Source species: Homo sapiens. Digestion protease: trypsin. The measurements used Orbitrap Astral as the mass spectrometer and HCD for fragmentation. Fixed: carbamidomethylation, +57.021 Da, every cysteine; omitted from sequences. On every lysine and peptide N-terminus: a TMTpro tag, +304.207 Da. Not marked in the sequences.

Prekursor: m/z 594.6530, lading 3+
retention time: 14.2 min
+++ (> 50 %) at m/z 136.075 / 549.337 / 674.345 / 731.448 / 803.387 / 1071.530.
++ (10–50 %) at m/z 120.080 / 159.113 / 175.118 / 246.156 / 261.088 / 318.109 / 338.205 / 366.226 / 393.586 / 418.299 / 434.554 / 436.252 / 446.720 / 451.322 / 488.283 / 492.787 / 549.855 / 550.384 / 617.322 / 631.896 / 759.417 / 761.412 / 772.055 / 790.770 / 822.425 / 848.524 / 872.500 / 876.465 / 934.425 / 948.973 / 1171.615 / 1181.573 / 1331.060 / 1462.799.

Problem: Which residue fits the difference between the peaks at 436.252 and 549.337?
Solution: That is a gap of 113.085, so it matches leucine or isoleucine (L/I) (residue mass 113.084).

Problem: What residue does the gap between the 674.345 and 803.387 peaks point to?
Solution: Observed difference: 129.042. Matching residue: glutamate (E). Residue mass: 129.043.

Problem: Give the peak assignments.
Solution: 175.118 y1, 246.156 y2, 488.283 y4, 617.322 y5, 674.345 y6, 803.387 y7, 934.425 y8, 436.252 b1, 549.337 b2, 848.524 b5, 731.448 b4-H2O, 318.109 int. MEG

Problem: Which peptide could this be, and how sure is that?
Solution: MLLSVMEGELEAR - very strong

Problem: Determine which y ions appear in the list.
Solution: y1, y2, y4, y5, y6, y7 and y8.

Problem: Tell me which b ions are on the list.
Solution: b1, b2 and b5.

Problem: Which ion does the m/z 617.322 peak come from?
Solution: m/z 617.322 is y5: the last 5 residues (ELEAR), charge 1+.

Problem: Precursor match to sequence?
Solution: Expected m/z 594.6535; deviation -0.9 ppm.